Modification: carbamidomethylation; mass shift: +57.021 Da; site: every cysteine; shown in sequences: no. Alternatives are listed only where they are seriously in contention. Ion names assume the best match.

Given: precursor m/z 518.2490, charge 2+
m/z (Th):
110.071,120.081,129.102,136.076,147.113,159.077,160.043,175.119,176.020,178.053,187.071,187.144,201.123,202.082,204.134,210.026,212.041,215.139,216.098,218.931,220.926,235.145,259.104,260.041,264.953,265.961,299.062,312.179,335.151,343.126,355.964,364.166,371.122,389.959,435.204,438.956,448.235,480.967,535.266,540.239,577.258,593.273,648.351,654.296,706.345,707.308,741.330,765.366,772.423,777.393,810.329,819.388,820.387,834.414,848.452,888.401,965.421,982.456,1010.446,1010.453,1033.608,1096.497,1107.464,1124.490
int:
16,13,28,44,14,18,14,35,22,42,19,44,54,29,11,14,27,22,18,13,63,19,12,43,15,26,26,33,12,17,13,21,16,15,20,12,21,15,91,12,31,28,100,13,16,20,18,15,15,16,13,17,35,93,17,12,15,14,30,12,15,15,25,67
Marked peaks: 175.119 y1, 335.151 y2, 448.235 y3, 535.266 y4, 648.351 y5, 777.393 y6, 834.414 y7, 202.082 b2, 259.104 b3, 371.122 b4-17
Proposed sequence: SNGELSLCR
Probability correct: 99%
PTMs: only the fixed ones; Formula: C40H70N14O16S; Error: +1.9 ppm; Intensity explained: 26%; Species: Mus musculus; Order taken from the database: S1-N2

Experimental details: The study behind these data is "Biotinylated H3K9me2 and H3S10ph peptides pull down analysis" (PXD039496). Sample from Mus musculus. Sample conditions: strain: EGFP-SSC cell line; material: spermatogonial stem cell lysate; treatment: H3S10ph peptide bait; time: 48 h differentiation co-culture; extract: biotin-streptavidin peptide pull-down, on-bead digest. Digestion enzyme: trypsin. For these measurements the instrument was Orbitrap Fusion Lumos. Note that fragments of known charge are reported as if singly charged.